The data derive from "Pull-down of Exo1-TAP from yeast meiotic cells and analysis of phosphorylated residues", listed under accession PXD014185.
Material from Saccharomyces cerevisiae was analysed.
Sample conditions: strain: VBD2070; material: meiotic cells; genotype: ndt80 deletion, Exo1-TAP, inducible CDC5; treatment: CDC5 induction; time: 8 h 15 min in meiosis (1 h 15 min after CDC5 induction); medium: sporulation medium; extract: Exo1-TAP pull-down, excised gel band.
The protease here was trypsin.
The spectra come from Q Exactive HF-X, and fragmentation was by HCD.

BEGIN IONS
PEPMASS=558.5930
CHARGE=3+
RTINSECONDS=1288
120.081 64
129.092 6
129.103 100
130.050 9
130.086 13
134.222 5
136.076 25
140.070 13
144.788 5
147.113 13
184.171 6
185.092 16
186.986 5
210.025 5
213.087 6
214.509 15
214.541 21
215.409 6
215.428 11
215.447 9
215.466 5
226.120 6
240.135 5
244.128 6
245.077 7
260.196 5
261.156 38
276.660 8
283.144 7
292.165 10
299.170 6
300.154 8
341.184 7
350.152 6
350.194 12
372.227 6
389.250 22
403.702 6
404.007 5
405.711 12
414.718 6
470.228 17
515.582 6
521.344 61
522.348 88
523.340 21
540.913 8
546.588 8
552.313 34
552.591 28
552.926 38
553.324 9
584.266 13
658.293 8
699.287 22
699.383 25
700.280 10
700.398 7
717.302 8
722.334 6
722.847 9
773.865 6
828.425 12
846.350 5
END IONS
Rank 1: ETKENDEEFYKNK 99%
Modifications: none; Formula: C72H108N18O28; Precursor error: -0.5 ppm; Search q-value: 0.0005; Organism: Saccharomyces cerevisiae
What each peak is:
120.08,F immonium
129.10,y(1)-H2O
130.09,y(1)-NH3
136.08,Y immonium
147.11,y(1)
213.09,b(2)-H2O
244.13,y(2)-NH3
245.08,int DE
261.16,y(2)
276.66,y(4)^2+
292.17,int YK
341.18,b(3)-H2O
350.15,b(6)-H2O^2+
350.19,y(5)^2+
372.23,y(3)-NH3
389.25,y(3)
405.71,y(6)-H2O^2+
414.72,y(6)^2+
470.23,b(4)-H2O
515.58,y(12)^3+
552.31,y(4)
552.59,precursor-H2O^3+
552.93,precursor-H2O^3+ M+1
584.27,b(5)-H2O
658.29,y(10)^2+
699.29,b(6)-H2O
699.38,y(5)
700.28,b(6)-NH3
717.30,b(6)
722.33,y(11)^2+
828.43,y(6)
846.35,b(7)